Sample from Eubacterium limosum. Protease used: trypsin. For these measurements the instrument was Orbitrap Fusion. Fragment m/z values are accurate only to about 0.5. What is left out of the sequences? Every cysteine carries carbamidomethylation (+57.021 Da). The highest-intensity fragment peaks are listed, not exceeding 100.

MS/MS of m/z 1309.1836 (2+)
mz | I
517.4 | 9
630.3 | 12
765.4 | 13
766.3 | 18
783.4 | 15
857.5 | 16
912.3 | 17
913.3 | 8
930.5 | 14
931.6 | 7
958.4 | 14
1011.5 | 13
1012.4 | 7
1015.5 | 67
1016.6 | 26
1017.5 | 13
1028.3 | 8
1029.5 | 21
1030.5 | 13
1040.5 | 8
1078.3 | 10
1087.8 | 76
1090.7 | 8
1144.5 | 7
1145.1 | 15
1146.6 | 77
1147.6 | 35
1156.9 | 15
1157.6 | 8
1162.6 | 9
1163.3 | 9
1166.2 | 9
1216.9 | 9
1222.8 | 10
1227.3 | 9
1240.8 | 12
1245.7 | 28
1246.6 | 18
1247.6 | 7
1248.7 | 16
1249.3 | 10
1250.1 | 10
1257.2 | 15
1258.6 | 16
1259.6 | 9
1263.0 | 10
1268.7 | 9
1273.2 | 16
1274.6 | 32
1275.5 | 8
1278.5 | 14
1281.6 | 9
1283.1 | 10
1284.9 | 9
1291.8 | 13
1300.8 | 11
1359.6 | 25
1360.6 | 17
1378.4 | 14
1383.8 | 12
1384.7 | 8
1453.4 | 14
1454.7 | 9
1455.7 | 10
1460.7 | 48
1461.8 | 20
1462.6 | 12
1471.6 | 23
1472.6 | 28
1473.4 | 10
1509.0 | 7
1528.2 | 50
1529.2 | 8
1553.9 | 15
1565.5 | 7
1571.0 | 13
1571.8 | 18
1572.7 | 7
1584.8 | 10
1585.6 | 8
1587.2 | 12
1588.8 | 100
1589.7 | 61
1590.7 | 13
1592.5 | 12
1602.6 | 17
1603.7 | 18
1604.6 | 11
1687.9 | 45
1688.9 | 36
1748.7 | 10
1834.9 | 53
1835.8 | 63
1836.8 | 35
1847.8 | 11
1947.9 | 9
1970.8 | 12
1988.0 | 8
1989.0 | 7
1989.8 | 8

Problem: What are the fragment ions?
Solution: 630.3 y6; 857.5 y8; 958.4 y9; 1015.5 y10; 1146.6 y11; 1245.7 y12; 1359.6 y13; 1460.7 y14; 1588.8 y15; 1687.9 y16; 1834.9 y17; 1947.9 y18; 1087.8 y20++; 1144.5 y21++; 783.4 b7; 930.5 b8; 1029.5 b9; 1157.6 b10; 1258.6 b11; 1471.6 b13; 1602.6 b14; 1988.0 b18; 765.4 b7-H2O; 766.3 b7-NH3; 912.3 b8-H2O; 1011.5 b9-H2O; 1454.7 b13-NH3; 1584.8 b14-H2O; 1970.8 b18-NH3; 931.6 b8 isotope; 1016.6 y10 isotope; 1030.5 b9 isotope; 1147.6 y11 isotope; 1246.6 y12 isotope; 1259.6 b11 isotope; 1360.6 y13 isotope; 1455.7 b13-NH3 isotope; 1461.8 y14 isotope; 1585.6 b14-H2O isotope; 1589.7 y15 isotope; 1603.7 b14 isotope; 1688.9 y16 isotope; 1835.8 y17 isotope; 1989.0 b18 isotope

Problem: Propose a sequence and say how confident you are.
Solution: SIENPEIFVQTNVMGTQVLLDAAK
Certainty: high, 99%

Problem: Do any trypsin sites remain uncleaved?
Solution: No, none.

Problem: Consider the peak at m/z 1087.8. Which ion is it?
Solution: That peak, m/z 1087.8, is y20++: the last 20 residues (PEIFVQTNVMGTQVLLDAAK), charge 2+.